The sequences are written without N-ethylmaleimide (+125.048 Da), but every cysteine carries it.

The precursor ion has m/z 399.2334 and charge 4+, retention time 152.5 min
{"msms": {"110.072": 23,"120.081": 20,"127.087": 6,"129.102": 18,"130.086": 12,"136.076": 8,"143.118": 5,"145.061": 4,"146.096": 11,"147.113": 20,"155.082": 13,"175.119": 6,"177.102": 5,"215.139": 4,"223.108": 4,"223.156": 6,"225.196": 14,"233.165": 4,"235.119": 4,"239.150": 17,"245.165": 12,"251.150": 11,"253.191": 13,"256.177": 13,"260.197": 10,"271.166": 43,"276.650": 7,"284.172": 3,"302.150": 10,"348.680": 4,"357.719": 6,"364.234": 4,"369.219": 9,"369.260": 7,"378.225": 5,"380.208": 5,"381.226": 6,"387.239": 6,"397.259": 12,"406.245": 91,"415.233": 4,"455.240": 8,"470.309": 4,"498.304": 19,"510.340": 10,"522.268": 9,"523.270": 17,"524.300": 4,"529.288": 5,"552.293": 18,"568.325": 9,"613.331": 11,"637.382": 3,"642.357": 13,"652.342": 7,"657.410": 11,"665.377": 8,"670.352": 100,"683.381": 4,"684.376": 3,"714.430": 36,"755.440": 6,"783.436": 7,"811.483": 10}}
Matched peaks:
147.113 y1
260.197 y2
397.259 y3
510.340 y4
657.410 y5
714.430 y6
357.719 y6²⁺
811.483 y7
406.245 y7²⁺
271.166 y7³⁺
256.177 b2
369.260 b3
498.304 b4
613.331 b5
670.352 b6
783.436 b7
129.102 y1-H2O
130.086 y1-NH3
239.150 b2-NH3
120.081 b2-NH3²⁺
652.342 b6-H2O
470.309 a4
642.357 a6
755.440 a7
127.087 internal-PG-CO
155.082 internal-PG
223.156 internal-IH-CO
251.150 internal-IH
302.150 internal-PGF
364.234 internal-IHI
415.233 internal-LPGF
455.240 internal-GFIH
552.293 internal-PGFIH
665.377 internal-PGFIHI
110.072 imm H
Best match: VRLEN[Deamidated]GLPGFIHIK [very high, 99%]
Modifications: deamidation on N5
Chemical formula: C74H120N20O19
Monoisotopic mass: 1592.9039 Da
Error: +0.4 ppm
Cleavages seen: 12 of 13
Observed mass: 1592.904 Da
Stretches of unproven order: V1-R2

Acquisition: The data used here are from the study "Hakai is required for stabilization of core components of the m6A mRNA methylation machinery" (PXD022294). The sample was sourced from Drosophila melanogaster. Sample conditions: strain: S2R+; material: cells; genotype: control knockdown (lacZ dsRNA). Proteins were cut into peptides with trypsin. Measured on Q Exactive Plus (HCD).